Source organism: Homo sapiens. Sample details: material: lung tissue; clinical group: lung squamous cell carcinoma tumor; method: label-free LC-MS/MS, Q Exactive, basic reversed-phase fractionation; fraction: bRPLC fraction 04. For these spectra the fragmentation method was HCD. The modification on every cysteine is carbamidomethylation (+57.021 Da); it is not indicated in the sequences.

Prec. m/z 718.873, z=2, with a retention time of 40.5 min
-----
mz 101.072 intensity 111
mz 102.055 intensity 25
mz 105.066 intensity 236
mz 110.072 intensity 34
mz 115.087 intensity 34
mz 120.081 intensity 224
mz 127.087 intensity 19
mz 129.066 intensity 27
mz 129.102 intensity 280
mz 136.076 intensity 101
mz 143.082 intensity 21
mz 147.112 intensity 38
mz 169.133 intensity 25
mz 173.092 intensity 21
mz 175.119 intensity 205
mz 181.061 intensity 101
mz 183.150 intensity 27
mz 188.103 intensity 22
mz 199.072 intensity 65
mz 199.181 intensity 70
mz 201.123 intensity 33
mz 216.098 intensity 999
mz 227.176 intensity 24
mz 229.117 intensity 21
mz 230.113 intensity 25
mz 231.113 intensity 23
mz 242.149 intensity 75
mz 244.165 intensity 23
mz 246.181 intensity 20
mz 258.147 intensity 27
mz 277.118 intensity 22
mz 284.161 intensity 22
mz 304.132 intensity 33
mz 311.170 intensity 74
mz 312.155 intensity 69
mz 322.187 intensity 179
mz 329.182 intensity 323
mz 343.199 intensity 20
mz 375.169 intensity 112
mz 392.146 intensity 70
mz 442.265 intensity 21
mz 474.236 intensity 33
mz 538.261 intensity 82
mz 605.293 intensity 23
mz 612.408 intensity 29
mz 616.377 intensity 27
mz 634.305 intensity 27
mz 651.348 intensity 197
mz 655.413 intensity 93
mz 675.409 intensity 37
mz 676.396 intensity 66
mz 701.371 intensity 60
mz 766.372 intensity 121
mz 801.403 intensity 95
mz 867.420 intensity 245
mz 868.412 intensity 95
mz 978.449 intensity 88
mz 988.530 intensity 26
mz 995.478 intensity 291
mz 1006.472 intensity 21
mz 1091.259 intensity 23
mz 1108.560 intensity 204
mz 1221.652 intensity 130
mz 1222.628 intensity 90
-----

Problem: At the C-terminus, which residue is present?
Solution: Arginine, written R.

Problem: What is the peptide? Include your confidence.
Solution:
1. SQLLQTDLSEFR - 99%

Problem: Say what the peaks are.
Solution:
y1 175.119
y2 322.187
y4 538.261
y5 651.348
y6 766.372
y7 867.420
y8 995.478
y9 1108.560
y10 1221.652
b2 216.098
b3 329.182
b4 442.265
y8-NH3 978.449
b2-NH3 199.072
b3-H2O 311.170
b3-NH3 312.155
a2 188.103
LL-CO internal 199.181
LS internal 201.123
LL internal 227.176
DL internal 229.117
QT internal 230.113
QL internal 242.149
EF internal 277.118
LQT internal 343.199
imm(Q) 101.072
imm(E) 102.055
imm(F) 120.081

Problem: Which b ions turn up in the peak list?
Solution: b2, b3 and b4.